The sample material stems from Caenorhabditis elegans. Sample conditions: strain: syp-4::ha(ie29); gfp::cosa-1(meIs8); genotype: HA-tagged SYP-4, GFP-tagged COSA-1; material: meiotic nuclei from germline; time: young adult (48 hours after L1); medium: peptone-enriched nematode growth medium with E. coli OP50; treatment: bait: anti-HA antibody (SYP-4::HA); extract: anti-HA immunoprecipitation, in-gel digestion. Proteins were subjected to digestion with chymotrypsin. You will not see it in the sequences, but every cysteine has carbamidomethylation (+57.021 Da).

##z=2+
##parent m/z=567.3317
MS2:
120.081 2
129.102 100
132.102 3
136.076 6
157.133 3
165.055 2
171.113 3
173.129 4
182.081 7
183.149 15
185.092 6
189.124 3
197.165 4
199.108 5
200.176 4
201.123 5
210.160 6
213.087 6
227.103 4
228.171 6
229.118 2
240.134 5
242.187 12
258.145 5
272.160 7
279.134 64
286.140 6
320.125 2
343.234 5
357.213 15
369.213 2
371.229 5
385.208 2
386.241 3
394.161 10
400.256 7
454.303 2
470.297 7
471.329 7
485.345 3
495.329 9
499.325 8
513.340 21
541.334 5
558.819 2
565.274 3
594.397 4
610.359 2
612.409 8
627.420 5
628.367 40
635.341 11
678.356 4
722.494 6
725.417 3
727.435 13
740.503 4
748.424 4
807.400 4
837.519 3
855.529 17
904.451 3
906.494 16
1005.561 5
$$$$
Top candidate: KVSAIKIDPY
Probability correct: 99%
Elemental formula: C53H88N12O15
Backbone bonds with an ion: 8 of 9
From protein: CTP synthase (ctps-1, A0A8S4QD99)
Location: 57-66
Species: Caenorhabditis elegans
Precursor neutral mass: 1132.649 Da
Annotation: y(2)+ = 279.134 | b(8)+ = 855.529 | y(8)+ = 906.494 | int(KID) = 357.213 | y(5)+ = 635.341 | y(3)+ = 394.161 | b(5)+ = 499.325 | y(1)+ = 182.081 | int(SAIK) = 400.256 | int(IKID) = 470.297 | int(SAI) = 272.160 | a(5)+ = 471.329 | immonium Y = 136.076 | b(2)-H2O+ = 210.160 | b(2)+ = 228.171 | b(7)-H2O+ = 722.494 | int(VSA-H2O) = 240.134 | b(6)+ = 627.420 | y(9)+ = 1005.561 | int(VSA) = 258.145 | int(VSAI) = 371.229 | y(6)+ = 748.424 | a(2)+ = 200.176 | b(7)+ = 740.503 | b(8)-H2O+ = 837.519 | b(4)+ = 386.241 | b(4)-NH3+ = 369.213 | prec-NH3++ = 558.819